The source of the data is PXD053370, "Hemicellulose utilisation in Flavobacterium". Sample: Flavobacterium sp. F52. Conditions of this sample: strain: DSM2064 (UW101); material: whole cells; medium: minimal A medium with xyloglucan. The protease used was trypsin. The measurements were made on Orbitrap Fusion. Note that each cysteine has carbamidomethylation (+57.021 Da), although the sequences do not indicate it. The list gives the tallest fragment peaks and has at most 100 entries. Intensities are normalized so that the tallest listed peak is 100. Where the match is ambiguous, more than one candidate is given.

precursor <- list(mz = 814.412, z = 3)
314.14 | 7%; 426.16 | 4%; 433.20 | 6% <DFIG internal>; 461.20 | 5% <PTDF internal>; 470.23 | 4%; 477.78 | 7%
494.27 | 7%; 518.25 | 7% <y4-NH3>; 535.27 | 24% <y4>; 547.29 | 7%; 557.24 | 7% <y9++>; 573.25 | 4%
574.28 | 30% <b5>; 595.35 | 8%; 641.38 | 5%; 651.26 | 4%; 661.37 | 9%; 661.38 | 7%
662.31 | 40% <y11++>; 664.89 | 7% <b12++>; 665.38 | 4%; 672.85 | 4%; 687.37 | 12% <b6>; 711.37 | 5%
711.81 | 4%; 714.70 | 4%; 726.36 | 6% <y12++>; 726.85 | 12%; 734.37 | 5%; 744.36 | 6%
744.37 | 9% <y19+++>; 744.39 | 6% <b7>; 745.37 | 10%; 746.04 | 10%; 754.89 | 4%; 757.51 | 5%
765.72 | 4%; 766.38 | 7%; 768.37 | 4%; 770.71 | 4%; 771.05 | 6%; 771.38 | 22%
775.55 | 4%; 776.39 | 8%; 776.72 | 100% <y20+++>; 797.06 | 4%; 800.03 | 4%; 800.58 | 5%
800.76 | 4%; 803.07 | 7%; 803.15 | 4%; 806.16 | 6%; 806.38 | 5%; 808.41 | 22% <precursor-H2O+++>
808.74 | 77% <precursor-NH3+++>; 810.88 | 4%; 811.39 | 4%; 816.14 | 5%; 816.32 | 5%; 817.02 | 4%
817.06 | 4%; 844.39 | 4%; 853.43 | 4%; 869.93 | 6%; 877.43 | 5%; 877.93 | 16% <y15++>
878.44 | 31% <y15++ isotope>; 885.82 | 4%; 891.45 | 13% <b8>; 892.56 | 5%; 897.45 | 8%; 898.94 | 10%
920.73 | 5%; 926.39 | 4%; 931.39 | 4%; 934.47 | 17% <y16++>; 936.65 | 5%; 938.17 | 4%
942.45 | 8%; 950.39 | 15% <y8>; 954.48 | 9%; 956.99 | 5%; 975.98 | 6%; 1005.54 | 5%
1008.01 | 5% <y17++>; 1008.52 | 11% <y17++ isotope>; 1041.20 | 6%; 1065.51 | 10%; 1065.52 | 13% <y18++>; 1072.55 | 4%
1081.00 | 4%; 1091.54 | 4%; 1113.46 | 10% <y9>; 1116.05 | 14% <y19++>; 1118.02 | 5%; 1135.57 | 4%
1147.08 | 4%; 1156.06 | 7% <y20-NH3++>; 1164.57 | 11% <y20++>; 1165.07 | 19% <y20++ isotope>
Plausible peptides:
1. IPTDFIGFVKPLYGNEDHHNK (confidence 99%)
Formula: C113H165N29O32 | Bond coverage: 13 of 20 | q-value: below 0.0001 | Measured neutral mass: 2440.214 Da | Residues whose order the peaks leave open: P11-L12, G14-D17, H18-K21